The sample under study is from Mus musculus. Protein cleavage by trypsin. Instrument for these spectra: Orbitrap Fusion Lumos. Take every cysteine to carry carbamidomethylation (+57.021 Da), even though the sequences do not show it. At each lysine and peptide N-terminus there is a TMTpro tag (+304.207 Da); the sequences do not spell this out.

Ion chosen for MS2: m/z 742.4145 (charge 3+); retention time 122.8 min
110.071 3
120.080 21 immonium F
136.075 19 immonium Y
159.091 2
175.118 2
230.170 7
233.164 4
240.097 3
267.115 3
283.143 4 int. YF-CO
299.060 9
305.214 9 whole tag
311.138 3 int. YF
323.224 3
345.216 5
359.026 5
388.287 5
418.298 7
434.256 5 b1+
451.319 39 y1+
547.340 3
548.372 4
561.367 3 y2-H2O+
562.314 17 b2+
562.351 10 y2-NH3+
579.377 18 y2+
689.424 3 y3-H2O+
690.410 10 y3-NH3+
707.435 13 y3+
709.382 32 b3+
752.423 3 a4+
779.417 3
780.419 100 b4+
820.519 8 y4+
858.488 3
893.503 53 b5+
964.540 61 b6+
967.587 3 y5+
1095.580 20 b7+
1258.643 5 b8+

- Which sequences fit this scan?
  EQFALAMYFIQQK
Est. probability: 99%
Also possible: nothing close

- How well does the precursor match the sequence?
  By calculation the m/z is 742.4143, which means an error of +0.2 ppm.

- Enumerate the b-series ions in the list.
  b1, b2, b3, b4, b5, b6, b7 and b8.

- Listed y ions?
  y1, y2, y3, y4 and y5.